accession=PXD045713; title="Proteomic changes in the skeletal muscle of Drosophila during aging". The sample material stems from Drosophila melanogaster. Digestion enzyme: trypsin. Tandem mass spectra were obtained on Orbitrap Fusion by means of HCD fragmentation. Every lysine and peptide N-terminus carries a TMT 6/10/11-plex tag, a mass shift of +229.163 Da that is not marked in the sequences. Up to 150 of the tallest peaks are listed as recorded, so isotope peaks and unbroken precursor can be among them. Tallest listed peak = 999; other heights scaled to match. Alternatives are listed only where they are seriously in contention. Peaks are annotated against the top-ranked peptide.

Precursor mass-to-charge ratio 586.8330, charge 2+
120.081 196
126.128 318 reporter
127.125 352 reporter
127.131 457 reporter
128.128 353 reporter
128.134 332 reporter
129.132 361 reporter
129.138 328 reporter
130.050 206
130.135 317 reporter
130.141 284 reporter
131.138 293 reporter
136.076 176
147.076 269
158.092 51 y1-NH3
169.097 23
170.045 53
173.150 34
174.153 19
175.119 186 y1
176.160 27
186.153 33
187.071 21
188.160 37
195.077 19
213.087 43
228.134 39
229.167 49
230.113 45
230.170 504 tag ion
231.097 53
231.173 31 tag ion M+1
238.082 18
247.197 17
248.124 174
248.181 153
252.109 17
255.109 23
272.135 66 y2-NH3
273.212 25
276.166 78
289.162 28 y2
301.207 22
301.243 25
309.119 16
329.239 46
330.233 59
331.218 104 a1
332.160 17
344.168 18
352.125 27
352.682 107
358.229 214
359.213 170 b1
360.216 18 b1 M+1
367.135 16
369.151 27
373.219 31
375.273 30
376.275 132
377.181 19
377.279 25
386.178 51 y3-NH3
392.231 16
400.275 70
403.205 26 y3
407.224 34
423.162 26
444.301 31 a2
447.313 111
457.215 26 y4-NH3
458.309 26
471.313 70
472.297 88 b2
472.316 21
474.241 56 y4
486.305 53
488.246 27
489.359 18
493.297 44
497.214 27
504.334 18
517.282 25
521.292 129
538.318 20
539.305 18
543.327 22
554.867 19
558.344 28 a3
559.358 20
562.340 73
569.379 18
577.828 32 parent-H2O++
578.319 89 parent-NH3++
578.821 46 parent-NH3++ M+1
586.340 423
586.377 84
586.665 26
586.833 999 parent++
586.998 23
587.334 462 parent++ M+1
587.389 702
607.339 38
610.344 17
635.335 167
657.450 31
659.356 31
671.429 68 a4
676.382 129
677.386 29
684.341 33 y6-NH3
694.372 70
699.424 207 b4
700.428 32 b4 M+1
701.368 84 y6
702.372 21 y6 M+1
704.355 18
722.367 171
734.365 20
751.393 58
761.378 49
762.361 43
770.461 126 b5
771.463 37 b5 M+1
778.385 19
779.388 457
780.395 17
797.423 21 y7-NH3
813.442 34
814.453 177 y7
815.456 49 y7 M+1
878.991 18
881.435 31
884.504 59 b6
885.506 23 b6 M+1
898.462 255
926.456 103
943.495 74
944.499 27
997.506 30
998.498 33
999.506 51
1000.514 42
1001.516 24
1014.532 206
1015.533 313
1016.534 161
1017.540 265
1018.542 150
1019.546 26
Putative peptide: ELNIANNR - almost certain
PTMs: only the fixed ones; Formula: C46[13C]4H86N15[15N]O16; Calculated monoisotopic mass: 1171.6512 Da; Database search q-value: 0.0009